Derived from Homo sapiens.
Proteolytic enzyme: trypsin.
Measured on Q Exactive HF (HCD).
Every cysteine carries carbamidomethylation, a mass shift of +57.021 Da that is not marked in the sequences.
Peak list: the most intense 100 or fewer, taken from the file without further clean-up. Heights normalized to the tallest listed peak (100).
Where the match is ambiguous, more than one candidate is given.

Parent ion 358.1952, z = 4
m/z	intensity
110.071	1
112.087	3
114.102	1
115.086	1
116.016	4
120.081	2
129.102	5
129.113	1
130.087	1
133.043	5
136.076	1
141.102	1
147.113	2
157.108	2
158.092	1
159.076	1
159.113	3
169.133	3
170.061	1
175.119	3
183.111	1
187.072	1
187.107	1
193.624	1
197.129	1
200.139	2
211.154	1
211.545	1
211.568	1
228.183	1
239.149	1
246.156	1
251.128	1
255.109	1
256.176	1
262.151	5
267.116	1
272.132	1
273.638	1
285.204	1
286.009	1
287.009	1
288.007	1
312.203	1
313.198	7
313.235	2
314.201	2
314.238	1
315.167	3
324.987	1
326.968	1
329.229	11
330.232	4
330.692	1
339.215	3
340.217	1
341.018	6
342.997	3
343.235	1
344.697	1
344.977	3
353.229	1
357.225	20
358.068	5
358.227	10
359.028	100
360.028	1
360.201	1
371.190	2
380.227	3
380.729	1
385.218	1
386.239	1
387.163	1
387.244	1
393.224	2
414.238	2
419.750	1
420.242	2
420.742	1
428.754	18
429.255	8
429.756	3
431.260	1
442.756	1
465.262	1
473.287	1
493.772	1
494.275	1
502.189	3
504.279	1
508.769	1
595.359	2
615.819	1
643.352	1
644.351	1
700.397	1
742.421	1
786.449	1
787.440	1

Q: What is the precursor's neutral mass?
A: It comes to 1428.752 Da, via (m/z − 1.00728) × 4.

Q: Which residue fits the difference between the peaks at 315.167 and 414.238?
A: The observed gap, 99.071, agrees with the residue mass of valine (V), 99.068.

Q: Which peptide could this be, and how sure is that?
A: AKDVCPVRLESR
Reliability: 99%
Could also be: nothing close

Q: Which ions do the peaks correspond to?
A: y1 (175.119), y2 (262.151), y4 (504.279), y5++ (330.692), y6++ (380.227), y7++ (428.754), y8++ (508.769), y10++ (615.819), b2 (200.139), b3 (315.167), b4 (414.238), y1-H2O (157.108), y1-NH3 (158.092), y5-NH3 (643.352), y6-NH3 (742.421), y7-H2O++ (419.750), y7-NH3++ (420.242), b2-NH3 (183.111), a4 (386.239), int PVR (353.229), int PVRLE (595.359), immonium R-NH3 (112.087), immonium R (129.113), immonium C(cam) (133.043), y6++ 13C (380.729), a4 13C (387.244), y7-NH3++ 13C (420.742), y7++ 13C (429.255), y7++ 13C2 (429.756), y5-NH3 13C (644.351)

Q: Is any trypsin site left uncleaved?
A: n = 2; after K2 and R8.